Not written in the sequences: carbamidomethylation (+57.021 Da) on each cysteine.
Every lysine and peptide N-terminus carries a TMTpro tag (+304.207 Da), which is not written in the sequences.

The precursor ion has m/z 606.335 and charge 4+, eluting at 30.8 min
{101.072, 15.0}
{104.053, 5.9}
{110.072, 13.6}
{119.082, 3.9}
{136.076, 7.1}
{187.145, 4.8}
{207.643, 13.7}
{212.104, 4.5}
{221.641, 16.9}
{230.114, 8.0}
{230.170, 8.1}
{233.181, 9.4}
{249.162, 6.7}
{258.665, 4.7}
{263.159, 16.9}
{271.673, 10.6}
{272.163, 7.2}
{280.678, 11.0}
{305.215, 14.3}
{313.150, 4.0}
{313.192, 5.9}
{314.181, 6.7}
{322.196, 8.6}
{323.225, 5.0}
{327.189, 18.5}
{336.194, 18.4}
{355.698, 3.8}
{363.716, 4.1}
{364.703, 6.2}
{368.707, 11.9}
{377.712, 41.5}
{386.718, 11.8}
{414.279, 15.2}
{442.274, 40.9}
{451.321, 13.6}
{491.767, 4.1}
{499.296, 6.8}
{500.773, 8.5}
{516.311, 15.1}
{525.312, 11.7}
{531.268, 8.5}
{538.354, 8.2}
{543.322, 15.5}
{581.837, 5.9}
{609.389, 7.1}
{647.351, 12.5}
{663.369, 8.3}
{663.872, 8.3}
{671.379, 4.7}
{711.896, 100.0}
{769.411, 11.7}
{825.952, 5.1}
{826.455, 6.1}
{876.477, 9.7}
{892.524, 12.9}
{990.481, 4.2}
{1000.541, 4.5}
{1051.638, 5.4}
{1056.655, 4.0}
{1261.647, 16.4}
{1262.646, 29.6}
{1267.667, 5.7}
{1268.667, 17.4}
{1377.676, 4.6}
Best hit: HTQTLDPYNRPWASK - confident
Molecular formula: C97[13C]14H170N26[15N]4O30 | Calculated mass: 2421.3050 Da | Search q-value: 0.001 | Taxon: Homo sapiens | Observed mass: 2421.311 Da | Residues the ladder does not order: N9-R10, P11-W12
What each peak is: 451.321 [y1], 538.354 [y2], 609.389 [y3], 892.524 [y5], 581.837 [y7++], 663.369 [y8++], 711.896 [y9++], 769.411 [y10++], 825.952 [y11++], 876.477 [y12++], 442.274 [b1], 221.641 [b1++], 543.322 [b2], 272.163 [b2++], 671.379 [b3], 336.194 [b3++], 386.718 [b4++], 1000.541 [b6], 500.773 [b6++], 525.312 [b2-H2O], 263.159 [b2-H2O++], 327.189 [b3-H2O++], 377.712 [b4-H2O++], 491.767 [b6-H2O++], 414.279 [a1], 212.104 [int TQ-H2O], 230.114 [int TQ], 531.268 [int PYNR], 101.072 [immonium Q], 110.072 [immonium H], 136.076 [immonium Y], 305.215 [whole tag], 663.872 [y8++ iso1], 826.455 [y11++ iso1]

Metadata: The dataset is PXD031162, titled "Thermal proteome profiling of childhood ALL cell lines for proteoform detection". Organism(s): Homo sapiens. Recorded for this sample: material: cells; health: childhood B cell precursor acute lymphoblastic leukemia; extract: soluble protein after heat treatment; fraction: 56. Digestion was done with trypsin. Fragment spectra were generated by HCD and measured on Q Exactive HF.